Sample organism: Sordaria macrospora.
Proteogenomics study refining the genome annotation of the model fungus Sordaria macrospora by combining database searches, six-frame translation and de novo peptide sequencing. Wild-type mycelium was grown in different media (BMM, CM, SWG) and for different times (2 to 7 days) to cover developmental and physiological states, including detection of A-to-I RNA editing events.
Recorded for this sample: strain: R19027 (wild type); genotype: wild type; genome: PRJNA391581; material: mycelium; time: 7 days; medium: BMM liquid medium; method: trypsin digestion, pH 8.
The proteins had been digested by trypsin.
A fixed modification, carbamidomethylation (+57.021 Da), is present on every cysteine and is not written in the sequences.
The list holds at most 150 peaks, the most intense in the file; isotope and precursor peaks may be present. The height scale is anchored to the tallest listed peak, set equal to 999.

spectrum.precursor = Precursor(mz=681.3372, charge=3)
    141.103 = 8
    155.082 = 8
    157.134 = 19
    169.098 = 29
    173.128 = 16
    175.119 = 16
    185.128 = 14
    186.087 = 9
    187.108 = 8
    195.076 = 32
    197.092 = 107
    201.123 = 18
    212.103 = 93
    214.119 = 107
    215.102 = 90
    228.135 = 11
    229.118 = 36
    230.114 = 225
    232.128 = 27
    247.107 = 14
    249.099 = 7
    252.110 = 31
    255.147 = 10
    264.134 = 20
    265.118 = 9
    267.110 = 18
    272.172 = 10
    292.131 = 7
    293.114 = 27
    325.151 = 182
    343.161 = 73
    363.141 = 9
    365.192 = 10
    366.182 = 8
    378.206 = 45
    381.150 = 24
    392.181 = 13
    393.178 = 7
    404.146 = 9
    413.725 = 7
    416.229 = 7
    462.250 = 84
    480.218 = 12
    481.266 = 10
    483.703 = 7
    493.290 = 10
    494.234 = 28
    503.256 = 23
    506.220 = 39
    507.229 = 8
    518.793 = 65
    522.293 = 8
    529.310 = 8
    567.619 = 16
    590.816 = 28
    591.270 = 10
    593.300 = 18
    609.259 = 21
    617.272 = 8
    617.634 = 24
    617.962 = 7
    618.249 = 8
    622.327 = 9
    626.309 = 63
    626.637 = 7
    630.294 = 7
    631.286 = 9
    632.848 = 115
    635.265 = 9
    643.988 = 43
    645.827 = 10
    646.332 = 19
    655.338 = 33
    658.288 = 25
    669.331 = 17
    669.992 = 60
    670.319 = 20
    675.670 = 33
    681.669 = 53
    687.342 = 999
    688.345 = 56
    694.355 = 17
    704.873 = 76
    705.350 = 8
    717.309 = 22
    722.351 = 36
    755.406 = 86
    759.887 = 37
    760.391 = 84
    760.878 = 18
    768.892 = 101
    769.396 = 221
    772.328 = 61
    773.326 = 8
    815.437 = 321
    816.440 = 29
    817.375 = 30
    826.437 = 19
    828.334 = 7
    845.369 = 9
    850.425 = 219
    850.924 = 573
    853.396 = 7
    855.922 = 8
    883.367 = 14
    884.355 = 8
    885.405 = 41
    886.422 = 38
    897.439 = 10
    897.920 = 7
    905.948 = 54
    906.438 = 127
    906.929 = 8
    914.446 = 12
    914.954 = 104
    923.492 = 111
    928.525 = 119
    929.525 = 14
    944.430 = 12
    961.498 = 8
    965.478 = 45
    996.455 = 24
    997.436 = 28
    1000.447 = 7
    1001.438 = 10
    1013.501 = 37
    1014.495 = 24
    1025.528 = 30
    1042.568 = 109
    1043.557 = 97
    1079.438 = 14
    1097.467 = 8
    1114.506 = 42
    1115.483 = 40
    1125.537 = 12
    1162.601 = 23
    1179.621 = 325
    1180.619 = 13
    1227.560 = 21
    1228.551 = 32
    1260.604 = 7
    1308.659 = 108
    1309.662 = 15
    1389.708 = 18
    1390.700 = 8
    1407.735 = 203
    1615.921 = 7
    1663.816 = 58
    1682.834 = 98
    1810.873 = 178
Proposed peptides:
1. (+42.01)-ATQYEVEHNIKPSSSGPR (0.99)
PTMs: acetylation on the N-terminus
Calculated mass: 2040.9865 Da
Error: +1.6 ppm
Share of listed intensity explained: 55%
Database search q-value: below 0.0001
Protein match: RING-type domain-containing protein (SMACR_03886, A0A8S8ZMA0)
Order taken from the database: A1-T2, P12-S13, S15-G16
Identified fragments: 175.119 y1 | 272.172 y2 | 416.229 y4 | 503.256 y5 | 687.342 y7 | 815.437 y8 | 928.525 y9 | 1042.568 y10 | 1179.621 y11 | 1308.659 y12 | 1407.735 y13 | 768.892 y14^2+ | 850.425 y15^2+ | 914.446 y16^2+ | 215.102 b2 | 343.161 b3 | 506.220 b4 | 635.265 b5 | 1000.447 b8 | 1227.560 b10 | 255.147 y2-NH3 | 669.331 y7-H2O | 1025.528 y10-NH3 | 1162.601 y11-NH3 | 645.827 y12-H2O^2+ | 1389.708 y13-H2O | 759.887 y14-H2O^2+ | 1810.873 y16-NH3 | 905.948 y16-NH3^2+ | 197.092 b2-H2O | 325.151 b3-H2O | 717.309 b6-NH3 | 845.369 b7-H2O | 1097.467 b9-NH3 | 187.108 a2 | 155.082 int GP | 201.123 int EV-CO | 212.103 int TQ-H2O | 228.135 int NI | 229.118 int EV | 230.114 int TQ | 249.099 int EH-H2O | 252.110 int HN | 264.134 int QY-CO | 265.118 int YE-CO | 267.110 int EH | 292.131 int QY | 293.114 int YE | 363.141 int EHN-H2O | 365.192 int HNI | 381.150 int EHN | 392.181 int YEV | 393.178 int TQY | 480.218 int VEHN | 493.290 int HNIK | 494.234 int EHNI | 688.345 y7 M+1 | 816.440 y8 M+1 | 929.525 y9 M+1 | 1180.619 y11 M+1 | 1309.662 y12 M+1 | 1390.700 y13-H2O M+1